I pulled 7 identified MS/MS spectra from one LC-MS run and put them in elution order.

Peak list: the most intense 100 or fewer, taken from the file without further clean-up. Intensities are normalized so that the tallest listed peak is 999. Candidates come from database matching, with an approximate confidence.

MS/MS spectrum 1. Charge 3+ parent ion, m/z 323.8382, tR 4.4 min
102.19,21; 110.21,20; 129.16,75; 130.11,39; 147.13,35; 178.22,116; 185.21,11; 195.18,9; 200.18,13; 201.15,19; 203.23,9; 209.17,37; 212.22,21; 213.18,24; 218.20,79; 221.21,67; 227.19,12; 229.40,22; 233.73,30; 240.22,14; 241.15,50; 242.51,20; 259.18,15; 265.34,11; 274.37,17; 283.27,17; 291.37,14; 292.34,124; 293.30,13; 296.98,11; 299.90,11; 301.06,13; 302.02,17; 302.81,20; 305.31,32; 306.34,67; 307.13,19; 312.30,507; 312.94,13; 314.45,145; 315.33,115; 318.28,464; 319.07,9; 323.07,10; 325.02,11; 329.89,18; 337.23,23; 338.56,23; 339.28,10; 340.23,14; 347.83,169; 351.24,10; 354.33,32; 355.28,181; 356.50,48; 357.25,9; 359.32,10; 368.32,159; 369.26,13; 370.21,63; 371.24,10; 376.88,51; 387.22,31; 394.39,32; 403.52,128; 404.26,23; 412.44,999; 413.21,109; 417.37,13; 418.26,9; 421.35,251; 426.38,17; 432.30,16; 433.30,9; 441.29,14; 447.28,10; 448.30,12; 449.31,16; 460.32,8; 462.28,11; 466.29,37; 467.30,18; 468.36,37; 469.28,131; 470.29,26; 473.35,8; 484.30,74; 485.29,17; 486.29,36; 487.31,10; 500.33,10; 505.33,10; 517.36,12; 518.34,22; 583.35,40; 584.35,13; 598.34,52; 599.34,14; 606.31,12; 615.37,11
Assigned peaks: 110.21 = H immonium, 147.13 = y(1), 178.22 = y(3)^2, 218.20 = y(2), 292.34 = y(5)^2, 318.28 = prec-18^3, 347.83 = y(6)-18^2, 355.28 = y(3), 370.21 = b(3)-17, 371.24 = b(3)-17 M+1, 387.22 = b(3), 403.52 = b(7)-18^2, 412.44 = b(7)^2, 421.35 = y(7)^2, 469.28 = b(4)-17, 470.29 = b(4)-17 M+1, 484.30 = y(4), 485.29 = y(4) M+1, 486.29 = b(4), 487.31 = b(4) M+1, 583.35 = y(5), 584.35 = y(5) M+1
Interpretation: KEEVEHAK
Match confidence: 99%
Alternatives: n/a

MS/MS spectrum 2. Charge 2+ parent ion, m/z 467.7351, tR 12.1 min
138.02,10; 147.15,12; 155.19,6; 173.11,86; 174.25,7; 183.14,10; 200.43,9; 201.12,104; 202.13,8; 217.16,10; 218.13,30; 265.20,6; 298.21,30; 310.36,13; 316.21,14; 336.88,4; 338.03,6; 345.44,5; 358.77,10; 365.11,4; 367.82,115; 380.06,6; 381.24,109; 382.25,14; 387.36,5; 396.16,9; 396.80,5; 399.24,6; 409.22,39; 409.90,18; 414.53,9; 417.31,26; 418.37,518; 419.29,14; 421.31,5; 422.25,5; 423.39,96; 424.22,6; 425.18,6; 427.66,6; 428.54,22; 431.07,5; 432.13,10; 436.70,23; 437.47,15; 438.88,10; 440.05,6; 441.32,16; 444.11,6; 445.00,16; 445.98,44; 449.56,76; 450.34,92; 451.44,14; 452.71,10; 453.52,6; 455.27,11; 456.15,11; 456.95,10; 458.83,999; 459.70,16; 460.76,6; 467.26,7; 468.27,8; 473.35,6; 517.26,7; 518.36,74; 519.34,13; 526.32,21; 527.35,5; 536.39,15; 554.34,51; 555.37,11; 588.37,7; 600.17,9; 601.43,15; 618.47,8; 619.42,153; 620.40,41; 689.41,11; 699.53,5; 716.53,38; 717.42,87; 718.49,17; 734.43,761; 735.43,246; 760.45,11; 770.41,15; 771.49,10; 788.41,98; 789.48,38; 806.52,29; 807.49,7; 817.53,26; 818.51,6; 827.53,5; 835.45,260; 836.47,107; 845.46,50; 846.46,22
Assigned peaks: 173.11 = a(2), 201.12 = b(2), 218.13 = y(2), 298.21 = b(3)-18, 367.82 = y(6)^2, 381.24 = y(3), 382.25 = y(3) M+1, 409.22 = y(7)-18^2, 417.31 = b(4), 418.37 = y(7)^2, 458.83 = prec-18^2, 518.36 = y(4), 519.34 = y(4) M+1, 526.32 = a(5), 554.34 = b(5), 555.37 = b(5) M+1, 619.42 = y(5), 620.40 = y(5) M+1, 716.53 = y(6)-18, 717.42 = b(6), 718.49 = b(6) M+1, 734.43 = y(6), 735.43 = y(6) M+1, 788.41 = b(7), 789.48 = b(7) M+1, 817.53 = y(7)-18, 818.51 = y(7)-18 M+1, 835.45 = y(7), 836.47 = y(7) M+1
Interpretation: VTDTHYAK
Match confidence: 99%
Alternatives: n/a

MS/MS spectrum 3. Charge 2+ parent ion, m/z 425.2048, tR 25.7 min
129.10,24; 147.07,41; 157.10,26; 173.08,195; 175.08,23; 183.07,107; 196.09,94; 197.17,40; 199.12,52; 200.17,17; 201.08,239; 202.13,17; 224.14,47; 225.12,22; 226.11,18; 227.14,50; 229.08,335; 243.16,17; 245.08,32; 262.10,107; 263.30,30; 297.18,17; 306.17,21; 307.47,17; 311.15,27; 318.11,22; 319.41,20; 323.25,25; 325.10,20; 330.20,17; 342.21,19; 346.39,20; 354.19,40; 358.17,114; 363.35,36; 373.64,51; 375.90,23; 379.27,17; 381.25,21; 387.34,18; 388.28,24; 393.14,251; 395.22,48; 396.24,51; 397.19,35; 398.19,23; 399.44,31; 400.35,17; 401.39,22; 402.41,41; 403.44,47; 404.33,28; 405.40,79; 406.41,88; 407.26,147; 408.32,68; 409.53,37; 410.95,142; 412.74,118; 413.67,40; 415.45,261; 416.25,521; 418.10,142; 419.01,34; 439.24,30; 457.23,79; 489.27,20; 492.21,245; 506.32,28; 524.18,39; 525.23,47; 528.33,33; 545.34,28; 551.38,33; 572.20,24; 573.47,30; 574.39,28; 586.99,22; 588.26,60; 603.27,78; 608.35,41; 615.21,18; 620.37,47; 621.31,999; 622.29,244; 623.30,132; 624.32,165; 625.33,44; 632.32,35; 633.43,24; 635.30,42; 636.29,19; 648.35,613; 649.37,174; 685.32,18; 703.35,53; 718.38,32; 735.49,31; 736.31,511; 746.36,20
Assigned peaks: 129.10 = y(1)-18, 147.07 = y(1), 201.08 = a(2), 229.08 = b(2), 245.08 = y(2)-17, 262.10 = y(2), 358.17 = b(3), 393.14 = y(3), 416.25 = prec-18^2, 439.24 = b(4)-18, 457.23 = b(4), 492.21 = y(4), 588.26 = b(5), 603.27 = y(5)-18, 621.31 = y(5), 622.29 = y(5) M+1, 703.35 = b(6), 736.31 = y(6)
Interpretation: LDEVMDK
Match confidence: 99%
Alternatives: n/a

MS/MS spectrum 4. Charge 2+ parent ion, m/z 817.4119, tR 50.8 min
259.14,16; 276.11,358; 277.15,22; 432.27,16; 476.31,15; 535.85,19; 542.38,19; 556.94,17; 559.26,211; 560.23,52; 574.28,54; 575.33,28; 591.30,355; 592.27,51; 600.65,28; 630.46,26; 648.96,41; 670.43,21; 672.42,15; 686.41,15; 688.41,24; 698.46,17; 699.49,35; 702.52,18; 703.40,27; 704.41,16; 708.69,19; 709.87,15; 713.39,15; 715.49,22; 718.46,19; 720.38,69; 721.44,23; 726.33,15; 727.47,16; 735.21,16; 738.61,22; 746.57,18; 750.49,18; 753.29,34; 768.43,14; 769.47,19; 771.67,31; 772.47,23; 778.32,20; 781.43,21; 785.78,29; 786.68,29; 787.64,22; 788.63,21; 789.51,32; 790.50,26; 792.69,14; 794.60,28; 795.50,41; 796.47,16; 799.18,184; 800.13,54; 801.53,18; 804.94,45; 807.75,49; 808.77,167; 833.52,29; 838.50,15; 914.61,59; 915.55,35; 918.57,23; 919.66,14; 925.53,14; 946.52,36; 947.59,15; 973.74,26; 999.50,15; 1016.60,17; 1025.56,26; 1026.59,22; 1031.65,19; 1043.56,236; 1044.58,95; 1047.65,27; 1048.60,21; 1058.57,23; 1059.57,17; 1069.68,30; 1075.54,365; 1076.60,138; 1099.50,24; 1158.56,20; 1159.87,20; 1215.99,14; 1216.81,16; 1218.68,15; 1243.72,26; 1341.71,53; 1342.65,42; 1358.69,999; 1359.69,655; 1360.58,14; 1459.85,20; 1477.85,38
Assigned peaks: 276.11 = y(2), 559.26 = y(5), 560.23 = y(5) M+1, 574.28 = b(5)-17, 591.30 = b(5), 592.27 = b(5) M+1, 670.43 = y(6)-18, 688.41 = y(6), 703.40 = b(6)-17, 704.41 = b(6)-17 M+1, 720.38 = b(6), 721.44 = b(6) M+1, 808.77 = prec-18^2, 833.52 = b(7), 914.61 = y(8), 915.55 = y(8) M+1, 918.57 = a(8), 946.52 = b(8), 947.59 = b(8) M+1, 1025.56 = y(9)-18, 1043.56 = y(9), 1044.58 = y(9) M+1, 1047.65 = a(9), 1058.57 = b(9)-17, 1059.57 = b(9)-17 M+1, 1075.54 = b(9), 1076.60 = b(9) M+1, 1243.72 = b(11), 1341.71 = b(12)-17, 1342.65 = b(12)-17 M+1, 1358.69 = b(12), 1359.69 = b(12) M+1, 1477.85 = y(13)
Interpretation: RGYVDEIIEPADTR
Match confidence: 99%
Alternatives: n/a

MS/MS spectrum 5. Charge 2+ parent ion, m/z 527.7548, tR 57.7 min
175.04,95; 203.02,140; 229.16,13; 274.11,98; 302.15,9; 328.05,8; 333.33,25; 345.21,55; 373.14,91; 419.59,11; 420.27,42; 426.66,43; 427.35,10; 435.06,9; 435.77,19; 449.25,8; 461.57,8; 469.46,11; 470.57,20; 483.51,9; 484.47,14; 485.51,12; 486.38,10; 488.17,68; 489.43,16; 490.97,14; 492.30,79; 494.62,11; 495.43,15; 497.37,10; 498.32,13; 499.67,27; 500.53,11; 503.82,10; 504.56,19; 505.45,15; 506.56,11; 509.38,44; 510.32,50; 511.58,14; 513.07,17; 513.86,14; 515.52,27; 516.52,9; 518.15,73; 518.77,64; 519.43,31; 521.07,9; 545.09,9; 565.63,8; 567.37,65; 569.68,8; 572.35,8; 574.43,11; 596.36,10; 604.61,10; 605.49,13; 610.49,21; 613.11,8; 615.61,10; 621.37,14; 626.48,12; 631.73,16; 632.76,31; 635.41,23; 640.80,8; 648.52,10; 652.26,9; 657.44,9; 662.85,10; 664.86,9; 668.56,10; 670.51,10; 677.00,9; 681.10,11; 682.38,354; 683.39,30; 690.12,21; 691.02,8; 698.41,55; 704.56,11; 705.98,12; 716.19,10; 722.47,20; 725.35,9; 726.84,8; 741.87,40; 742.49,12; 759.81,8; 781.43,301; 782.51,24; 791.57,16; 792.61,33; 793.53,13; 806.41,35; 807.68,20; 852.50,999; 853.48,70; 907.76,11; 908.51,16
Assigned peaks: 175.04 = a(2), 203.02 = b(2), 274.11 = b(3), 345.21 = a(4), 373.14 = b(4), 420.27 = y(3), 488.17 = b(5), 492.30 = y(8)^2, 518.77 = prec-18^2, 567.37 = y(4), 635.41 = b(6), 682.38 = y(5), 683.39 = y(5) M+1, 722.47 = b(7), 781.43 = y(6), 782.51 = y(6) M+1, 852.50 = y(7), 853.48 = y(7) M+1
Interpretation: AMAVDFSWK
Match confidence: 99%
Alternatives: n/a

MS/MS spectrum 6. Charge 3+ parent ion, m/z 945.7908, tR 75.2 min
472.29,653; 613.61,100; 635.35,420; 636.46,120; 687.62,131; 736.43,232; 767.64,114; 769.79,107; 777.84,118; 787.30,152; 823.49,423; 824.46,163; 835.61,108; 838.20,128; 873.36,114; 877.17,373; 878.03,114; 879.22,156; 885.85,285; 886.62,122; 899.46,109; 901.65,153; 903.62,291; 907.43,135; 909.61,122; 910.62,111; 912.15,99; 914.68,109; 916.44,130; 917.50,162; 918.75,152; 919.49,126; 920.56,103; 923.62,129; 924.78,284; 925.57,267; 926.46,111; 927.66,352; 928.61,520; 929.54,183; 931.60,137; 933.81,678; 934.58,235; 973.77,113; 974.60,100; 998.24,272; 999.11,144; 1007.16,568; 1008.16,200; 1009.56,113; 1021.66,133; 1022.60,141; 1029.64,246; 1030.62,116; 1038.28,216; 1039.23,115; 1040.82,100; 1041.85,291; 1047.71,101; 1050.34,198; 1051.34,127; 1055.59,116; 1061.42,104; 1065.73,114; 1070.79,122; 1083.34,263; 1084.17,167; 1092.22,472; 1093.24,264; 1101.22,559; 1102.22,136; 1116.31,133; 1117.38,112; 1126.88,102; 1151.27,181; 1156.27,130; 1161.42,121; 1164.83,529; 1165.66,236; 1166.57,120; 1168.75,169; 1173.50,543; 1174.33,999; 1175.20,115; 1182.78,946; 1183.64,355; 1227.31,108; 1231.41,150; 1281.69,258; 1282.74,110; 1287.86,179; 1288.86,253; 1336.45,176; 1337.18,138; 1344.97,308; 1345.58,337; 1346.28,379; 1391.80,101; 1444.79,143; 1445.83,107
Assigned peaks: 472.29 = y(4), 635.35 = y(5), 636.46 = y(5) M+1, 736.43 = y(6), 777.84 = b(14)^2, 823.49 = y(7), 824.46 = y(7) M+1, 835.61 = b(15)^2, 885.85 = b(16)^2, 899.46 = b(9)-17, 916.44 = b(9), 1007.16 = b(18)^2, 1029.64 = b(10), 1030.62 = b(10) M+1, 1065.73 = y(9), 1092.22 = b(20)-18^2, 1101.22 = b(20)^2, 1173.50 = b(21)-18^2, 1182.78 = b(21)^2, 1281.69 = y(11), 1282.74 = y(11) M+1, 1288.86 = b(23)^2, 1345.58 = b(24)^2, 1391.80 = b(13), 1444.79 = y(12), 1445.83 = y(12) M+1
Interpretation: TGQATKEEALNTFYDTIESTYPDIK
Match confidence: 99%
Alternatives: n/a

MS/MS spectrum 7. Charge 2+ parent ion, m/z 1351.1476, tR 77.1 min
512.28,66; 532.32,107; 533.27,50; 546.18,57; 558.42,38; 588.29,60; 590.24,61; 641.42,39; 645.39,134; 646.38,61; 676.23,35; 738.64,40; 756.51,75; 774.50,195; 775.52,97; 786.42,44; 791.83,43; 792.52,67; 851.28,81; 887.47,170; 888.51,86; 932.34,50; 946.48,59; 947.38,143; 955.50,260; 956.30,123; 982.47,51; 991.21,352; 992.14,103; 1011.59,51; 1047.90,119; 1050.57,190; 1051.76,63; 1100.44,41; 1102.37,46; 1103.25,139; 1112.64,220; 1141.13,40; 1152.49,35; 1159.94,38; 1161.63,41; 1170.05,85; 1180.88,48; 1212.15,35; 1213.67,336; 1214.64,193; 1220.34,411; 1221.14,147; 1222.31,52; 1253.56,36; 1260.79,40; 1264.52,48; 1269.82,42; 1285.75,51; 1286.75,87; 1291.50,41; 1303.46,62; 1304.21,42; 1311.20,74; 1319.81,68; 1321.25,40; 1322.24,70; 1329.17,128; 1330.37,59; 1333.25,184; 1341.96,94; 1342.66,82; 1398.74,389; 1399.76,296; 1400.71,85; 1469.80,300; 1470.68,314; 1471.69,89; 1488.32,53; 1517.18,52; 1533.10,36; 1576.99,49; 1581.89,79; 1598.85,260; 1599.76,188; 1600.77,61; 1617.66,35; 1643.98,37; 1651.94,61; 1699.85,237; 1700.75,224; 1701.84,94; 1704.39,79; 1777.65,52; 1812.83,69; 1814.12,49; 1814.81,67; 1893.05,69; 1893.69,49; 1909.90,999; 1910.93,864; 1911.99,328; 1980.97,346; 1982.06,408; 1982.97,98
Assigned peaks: 532.32 = y(4), 533.27 = y(4) M+1, 590.24 = b(5)-18, 645.39 = y(5), 646.38 = y(5) M+1, 756.51 = y(6)-18, 774.50 = y(6), 775.52 = y(6) M+1, 792.52 = b(7), 887.47 = y(7), 888.51 = y(7) M+1, 955.50 = y(17)^2, 991.21 = y(18)^2, 1047.90 = y(19)^2, 1050.57 = y(8), 1051.76 = y(8) M+1, 1103.25 = y(20)-18^2, 1213.67 = y(9), 1220.34 = y(22)^2, 1285.75 = b(12)-18, 1398.74 = y(12), 1399.76 = y(12) M+1, 1469.80 = y(13), 1470.68 = b(15)-18, 1471.69 = b(15)-18 M+1, 1598.85 = y(14), 1599.76 = y(14) M+1, 1651.94 = b(16), 1699.85 = y(15), 1700.75 = y(15) M+1, 1814.81 = b(17), 1893.05 = y(17)-17, 1909.90 = y(17), 1910.93 = y(17) M+1, 1980.97 = y(18), 1982.06 = y(18) M+1
Interpretation: FDTDEIAPLTEAGGAYYLELYHGR
Match confidence: 99%
Alternatives: n/a

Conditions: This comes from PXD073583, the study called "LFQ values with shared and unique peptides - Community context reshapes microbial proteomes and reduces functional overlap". Synthetic consortia of gut-derived bacteria were grown as single cultures, pairwise cultures and four-member communities in YCFA medium with wheat straw fiber or fructose as the carbon source. Proteomes of cell pellets and supernatants were profiled to test how community partners, versus carbon source, shape each species' protein abundance and functional overlap. Conditions of this sample: medium: YCFA medium. The protein sample was treated with trypsin for digestion. Fragmentation was done with CID. MS2 resolution: low (0.5 m/z tolerance).